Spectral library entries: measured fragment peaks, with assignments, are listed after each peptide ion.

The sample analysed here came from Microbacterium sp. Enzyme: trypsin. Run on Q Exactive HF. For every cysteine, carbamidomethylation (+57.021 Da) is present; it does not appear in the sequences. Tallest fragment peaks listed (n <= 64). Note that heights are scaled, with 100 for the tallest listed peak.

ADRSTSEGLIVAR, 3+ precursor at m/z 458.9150
167.055:100
175.119:79 <y1>
212.544:54
218.150:18
221.085:19
225.042:74
229.128:16 <y2-NH3>
239.094:92
246.156:28 <y2>
299.060:59
345.225:97 <y3>
628.409:18 <y6>
804.354:64 <b8>
917.427:24 <b9>
Confidence: 99%

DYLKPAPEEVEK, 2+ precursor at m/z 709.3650
129.102:100 <y1-H2O>
130.086:3 <y1-NH3>
147.113:10 <y1>
227.103:2 <int. PE>
242.186:19 <int. LK>
251.103:36 <a2>
258.144:10 <y2-H2O>
276.154:3 <y2>
279.098:55 <b2>
356.143:9 <int. PEE>
375.221:3 <y3>
392.179:9 <b3>
455.213:4 <int. PEEV>
504.266:4 <y4>
524.231:3 <int. PAPEE>
584.254:7 <int. PEEVE>
623.298:7 <int. PAPEEV>
712.345:2 <y6-H2O>
730.359:24 <y6>
752.349:4
801.396:8 <y7>
880.436:3 <y8-H2O>
898.452:96 <y8>
1026.543:13 <y9>
1043.505:3 <b9>
Confidence: 99%

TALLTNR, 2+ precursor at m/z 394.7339
57.194:4
72.081:29
74.061:7 <a1>
84.081:6
86.097:100 <immonium L/I>
86.102:6
101.071:4
129.102:7
145.097:53 <a2>
163.250:4
173.092:41 <b2>
175.119:16 <y1>
185.165:24
199.180:5
204.135:6
213.470:5
390.210:23 <y3>
423.210:5
503.295:24 <y4>
576.307:5
616.376:24 <y5>
Confidence: 95%